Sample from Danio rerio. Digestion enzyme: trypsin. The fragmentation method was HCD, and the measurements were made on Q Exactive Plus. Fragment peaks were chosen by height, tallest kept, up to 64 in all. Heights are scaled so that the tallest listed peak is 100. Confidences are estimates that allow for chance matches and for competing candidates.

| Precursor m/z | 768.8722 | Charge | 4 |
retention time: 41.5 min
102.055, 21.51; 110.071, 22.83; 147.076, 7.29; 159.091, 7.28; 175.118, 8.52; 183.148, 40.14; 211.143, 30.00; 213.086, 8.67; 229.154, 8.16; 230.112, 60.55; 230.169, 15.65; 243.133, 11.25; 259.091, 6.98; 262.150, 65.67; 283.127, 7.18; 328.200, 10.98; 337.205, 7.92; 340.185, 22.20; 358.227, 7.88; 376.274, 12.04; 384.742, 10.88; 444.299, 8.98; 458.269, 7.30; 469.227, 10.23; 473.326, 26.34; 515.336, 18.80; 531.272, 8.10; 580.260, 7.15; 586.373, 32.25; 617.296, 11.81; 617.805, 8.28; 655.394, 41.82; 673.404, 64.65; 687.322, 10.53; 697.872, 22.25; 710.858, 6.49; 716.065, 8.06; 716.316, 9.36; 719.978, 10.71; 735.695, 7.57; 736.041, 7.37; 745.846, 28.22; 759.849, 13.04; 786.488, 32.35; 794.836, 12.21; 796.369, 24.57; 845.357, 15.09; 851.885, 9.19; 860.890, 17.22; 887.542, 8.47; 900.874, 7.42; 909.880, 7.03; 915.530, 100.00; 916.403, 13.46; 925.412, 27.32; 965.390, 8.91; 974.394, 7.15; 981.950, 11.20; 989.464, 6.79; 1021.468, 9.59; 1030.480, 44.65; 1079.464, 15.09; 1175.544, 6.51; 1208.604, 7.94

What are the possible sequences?
[TMT6plex]-TLAASLEPLEETGAEGDS[Phospho]EEK[TMT6plex]DSR - firm

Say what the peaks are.
175.118 [y1+]; 262.150 [y2+]; 580.260 [y7++]; 794.836 [y12++]; 845.357 [y13++]; 909.880 [y14++]; 974.394 [y15++]; 1079.464 [y17++]; 719.978 [y17+++]; 444.299 [b2+]; 515.336 [b3+]; 586.373 [b4+]; 673.404 [b5+]; 786.488 [b6+]; 915.530 [b7+]; 531.272 [y7-H3PO4++]; 617.296 [y9-H3PO4++]; 745.846 [y12-H3PO4++]; 796.369 [y13-H3PO4++]; 860.890 [y14-H3PO4++]; 900.874 [y14-H2O++]; 925.412 [y15-H3PO4++]; 965.390 [y15-H2O++]; 981.950 [y16-H3PO4++]; 1030.480 [y17-H3PO4++]; 655.394 [b5-H2O+]; 183.148 [int PL-CO]; 211.143 [int PL]; 230.112 [int AAS]; 243.133 [int LE]; 259.091 [int EE]; 340.185 [int LEP]; 469.227 [int EPLE]; 102.055 [immonium E]; 230.169 [intact tag]

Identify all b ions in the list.
b2, b3, b4, b5, b6 and b7.

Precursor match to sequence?
We calculate m/z 768.8720, so the error is +0.2 ppm.

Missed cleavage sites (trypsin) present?
1 left uncut: after K21.